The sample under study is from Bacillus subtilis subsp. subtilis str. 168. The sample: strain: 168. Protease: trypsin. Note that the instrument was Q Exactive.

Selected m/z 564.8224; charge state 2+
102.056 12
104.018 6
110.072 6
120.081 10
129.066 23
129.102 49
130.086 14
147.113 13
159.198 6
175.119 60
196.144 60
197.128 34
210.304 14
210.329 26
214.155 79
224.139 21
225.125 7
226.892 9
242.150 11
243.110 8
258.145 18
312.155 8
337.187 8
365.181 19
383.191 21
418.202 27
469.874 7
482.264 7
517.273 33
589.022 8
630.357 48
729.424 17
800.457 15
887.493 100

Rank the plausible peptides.
QISAVIVGADR
Confidence: firm

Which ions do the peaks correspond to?
887.493,y9
214.155,a2
175.119,y1
630.357,y6
517.273,y5
418.202,y4
129.066,int GA
383.191,b4-NH3
224.139,b2-H2O
258.145,int SAV
729.424,y7
800.457,y8
242.150,b2
312.155,b3-NH3
225.125,b2-NH3
482.264,b5-NH3

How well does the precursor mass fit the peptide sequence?
The m/z calculates to 564.8222, so the error is +0.3 ppm.

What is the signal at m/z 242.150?
The signal at m/z 242.150 corresponds to b2, namely the first 2 residues (QI), charge 1+.

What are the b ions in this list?
b2.

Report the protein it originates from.
Methylthioribose-1-phosphate isomerase (mtnA, O31662), residues 231 to 241.